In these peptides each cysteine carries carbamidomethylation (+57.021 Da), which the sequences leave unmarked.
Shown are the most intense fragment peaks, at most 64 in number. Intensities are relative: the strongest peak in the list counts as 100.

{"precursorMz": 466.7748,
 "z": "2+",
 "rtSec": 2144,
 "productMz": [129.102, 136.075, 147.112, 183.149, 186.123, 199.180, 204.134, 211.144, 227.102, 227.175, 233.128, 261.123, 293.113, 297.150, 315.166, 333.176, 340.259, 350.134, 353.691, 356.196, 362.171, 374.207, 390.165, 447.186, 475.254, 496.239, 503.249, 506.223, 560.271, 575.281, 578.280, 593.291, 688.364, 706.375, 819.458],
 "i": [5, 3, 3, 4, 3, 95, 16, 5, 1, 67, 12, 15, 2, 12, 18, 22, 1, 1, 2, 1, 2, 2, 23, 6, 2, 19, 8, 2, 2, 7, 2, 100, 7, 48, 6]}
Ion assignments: 147.112 is y1; 204.134 is y2; 333.176 is y3; 496.239 is y4; 593.291 is y5; 297.150 is y5^2; 706.375 is y6; 353.691 is y6^2; 819.458 is y7; 227.175 is b2; 340.259 is b3; 129.102 is y1-H2O; 186.123 is y2-H2O; 315.166 is y3-H2O; 575.281 is y5-H2O; 688.364 is y6-H2O; 199.180 is a2; 183.149 is internal-LP-CO; 211.144 is internal-LP; 233.128 is internal-PY-CO; 261.123 is internal-PY; 293.113 is internal-YE; 350.134 is internal-YEG; 374.207 is internal-LPY; 390.165 is internal-PYE; 447.186 is internal-PYEG; 503.249 is internal-LPYE; 136.075 is imm(Y)
Best candidate: LLLPYEGK
Certainty: 0.99
Alternative assignments: none
Molecular formula: C45H73N9O12; Calculated mass: 931.5379 Da; Error: -3.0 ppm; Intensity explained: 98%; Bonds covered: 7 of 7; From protein: Hypothetical lipoprotein (Fjoh_0663, A5FM71); Location: 262-269; Neutral mass: 931.535 Da; Stretches of unproven order: none

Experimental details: Sample origin: Flavobacterium johnsoniae UW101. Conditions of this sample: strain: UW101; extract: SDS-PAGE gel bands, trypsin digest. The proteins had been digested by trypsin. The peptides were measured on Orbitrap Fusion Lumos.